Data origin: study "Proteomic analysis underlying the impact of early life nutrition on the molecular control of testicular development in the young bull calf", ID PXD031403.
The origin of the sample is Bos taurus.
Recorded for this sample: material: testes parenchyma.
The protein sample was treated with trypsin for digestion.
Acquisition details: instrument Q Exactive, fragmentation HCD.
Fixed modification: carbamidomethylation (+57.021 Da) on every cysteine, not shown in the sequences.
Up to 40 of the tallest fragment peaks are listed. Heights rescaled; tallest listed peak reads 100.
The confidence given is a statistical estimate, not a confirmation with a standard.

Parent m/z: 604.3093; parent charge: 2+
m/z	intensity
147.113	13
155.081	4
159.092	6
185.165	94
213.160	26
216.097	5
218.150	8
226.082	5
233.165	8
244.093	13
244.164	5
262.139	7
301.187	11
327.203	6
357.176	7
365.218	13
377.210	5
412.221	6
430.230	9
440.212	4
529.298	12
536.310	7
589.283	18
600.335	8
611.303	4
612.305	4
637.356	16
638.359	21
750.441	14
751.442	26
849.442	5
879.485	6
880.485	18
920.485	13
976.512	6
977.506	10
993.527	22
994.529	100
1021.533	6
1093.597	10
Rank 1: WTADDLAFIR - 0.90
Elemental formula: C56H82N14O16
Calculated monoisotopic mass: 1206.6033 Da
Share of listed intensity explained: 5%
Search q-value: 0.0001
Ions assigned:
y8	920.485
immonium W	159.092
y9	1021.533
y7	849.442